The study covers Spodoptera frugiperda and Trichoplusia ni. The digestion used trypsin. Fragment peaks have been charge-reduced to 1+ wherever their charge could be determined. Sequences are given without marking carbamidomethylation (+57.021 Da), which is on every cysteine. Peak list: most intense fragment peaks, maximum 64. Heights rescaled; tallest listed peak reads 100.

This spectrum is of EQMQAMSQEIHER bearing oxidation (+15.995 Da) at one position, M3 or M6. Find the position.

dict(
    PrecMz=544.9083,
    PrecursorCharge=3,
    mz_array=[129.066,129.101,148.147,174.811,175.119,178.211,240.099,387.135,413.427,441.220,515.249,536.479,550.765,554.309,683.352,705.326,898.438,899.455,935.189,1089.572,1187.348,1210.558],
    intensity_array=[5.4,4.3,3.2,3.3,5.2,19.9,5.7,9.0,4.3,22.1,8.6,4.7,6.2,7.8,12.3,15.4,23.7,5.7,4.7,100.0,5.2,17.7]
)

The position is M3, as in EQM[+15.9949]QAMSQEIHER. On the basis of y8 2+ at 515.249 and y9 2+ at 550.765, the site that fits is M3, not M6.

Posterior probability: 0.99
What each peak is: 175.119 is y1; 240.099 is b2-H2O; 387.135 is b3-H2O; 441.220 is y3; 515.249 is y8 2+; 550.765 is y9 2+; 554.309 is y4; 683.352 is y5; 898.438 is y7; 1210.558 is y10-H2O